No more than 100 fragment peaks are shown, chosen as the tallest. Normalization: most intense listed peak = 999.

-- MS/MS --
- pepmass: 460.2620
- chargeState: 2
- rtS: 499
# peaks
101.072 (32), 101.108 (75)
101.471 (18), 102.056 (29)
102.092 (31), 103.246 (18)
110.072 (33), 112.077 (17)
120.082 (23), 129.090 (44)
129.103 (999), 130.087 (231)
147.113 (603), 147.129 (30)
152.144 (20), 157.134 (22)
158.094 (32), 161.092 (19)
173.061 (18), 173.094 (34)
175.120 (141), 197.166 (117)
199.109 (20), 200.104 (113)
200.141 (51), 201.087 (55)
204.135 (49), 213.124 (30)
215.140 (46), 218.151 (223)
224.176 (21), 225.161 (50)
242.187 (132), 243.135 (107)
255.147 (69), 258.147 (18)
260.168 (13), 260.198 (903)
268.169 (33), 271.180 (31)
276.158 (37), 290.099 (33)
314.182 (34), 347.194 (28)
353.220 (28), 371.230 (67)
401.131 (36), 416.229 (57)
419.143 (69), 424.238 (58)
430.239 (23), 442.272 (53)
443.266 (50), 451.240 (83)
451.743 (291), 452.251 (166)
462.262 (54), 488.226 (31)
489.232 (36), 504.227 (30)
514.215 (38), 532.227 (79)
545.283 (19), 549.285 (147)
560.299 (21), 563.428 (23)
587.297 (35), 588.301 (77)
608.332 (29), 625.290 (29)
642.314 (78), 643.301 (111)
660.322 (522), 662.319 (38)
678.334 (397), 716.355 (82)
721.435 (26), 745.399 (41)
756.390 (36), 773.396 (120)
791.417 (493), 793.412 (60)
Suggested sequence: KLESSDLK (confidence 50%); or KIESSDLK (confidence 50%)
Fragment annotation for the first candidate:
101.11	a1
102.06	E immonium
129.10	y1-H2O
130.09	y1-NH3
147.11	y1
215.14	internal LE-CO
224.18	b2-H2O
225.16	b2-NH3
242.19	b2
243.14	internal LE
260.20	y2
290.10	internal SSD
353.22	b3-H2O
371.23	b3
419.14	internal ESSD
451.74	p-NH3(2+)
462.26	y4
549.29	y5
642.31	b6-H2O
643.30	b6-NH3
660.32	b6
678.33	y6
791.42	y7

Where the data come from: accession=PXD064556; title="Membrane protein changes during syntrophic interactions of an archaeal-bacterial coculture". The study covers Nitratidesulfovibrio vulgaris str. Hildenborough and Methanococcus maripaludis S2. Recorded for this sample: material: whole cells; medium: CCMA medium, anaerobic, 37 °C; time: stationary phase. Digested with trypsin. Fragmentation: HCD; instrument: Orbitrap Exploris 480.